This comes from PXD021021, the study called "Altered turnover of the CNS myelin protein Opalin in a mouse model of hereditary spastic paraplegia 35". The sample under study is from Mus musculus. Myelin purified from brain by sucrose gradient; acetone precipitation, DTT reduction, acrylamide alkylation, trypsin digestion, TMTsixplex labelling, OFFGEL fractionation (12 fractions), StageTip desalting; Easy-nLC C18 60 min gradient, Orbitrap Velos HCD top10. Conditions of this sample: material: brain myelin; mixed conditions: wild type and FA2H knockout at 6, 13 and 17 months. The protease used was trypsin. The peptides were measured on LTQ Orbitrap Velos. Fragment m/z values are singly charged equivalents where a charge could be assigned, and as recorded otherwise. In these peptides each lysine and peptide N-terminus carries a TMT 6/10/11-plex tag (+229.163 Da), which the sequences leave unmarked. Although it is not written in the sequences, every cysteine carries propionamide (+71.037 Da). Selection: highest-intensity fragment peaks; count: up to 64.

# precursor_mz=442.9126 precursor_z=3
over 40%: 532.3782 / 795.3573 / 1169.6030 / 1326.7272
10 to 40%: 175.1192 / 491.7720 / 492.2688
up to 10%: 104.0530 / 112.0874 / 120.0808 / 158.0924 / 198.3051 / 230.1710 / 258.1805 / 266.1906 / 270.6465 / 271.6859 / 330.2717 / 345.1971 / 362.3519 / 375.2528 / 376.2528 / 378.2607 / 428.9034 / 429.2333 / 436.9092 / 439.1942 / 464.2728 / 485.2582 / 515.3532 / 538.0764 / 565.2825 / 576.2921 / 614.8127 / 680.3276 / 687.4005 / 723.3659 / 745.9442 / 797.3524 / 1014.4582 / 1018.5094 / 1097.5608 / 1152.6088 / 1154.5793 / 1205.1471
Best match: DFMGDKR
Confidence: 0.95
Monoisotopic mass: 1325.7168 Da; Precursor error: -0.6 ppm; Share of listed intensity explained: 78%; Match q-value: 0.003; Protein match: Histone deacetylase 11 (Hdac11, Q91WA3); Residues: 191-197; Protein's organism: Mus musculus; Neutral mass: 1325.716 Da
Assignments:
M immonium 104.0530
R-NH3 immonium 112.0874
F immonium 120.0808
y1-NH3 158.0924
y1 175.1192
tag ion 230.1710
y2-NH3^2 258.1805
b1 345.1971
prec-H2O^3 436.9092
a2 464.2728
y6^2 491.7720
b2 492.2688
y2-NH3 515.3532
y2 532.3782
b4 680.3276
y4-NH3 687.4005
b5 795.3573
b6 1152.6088
prec 1326.7272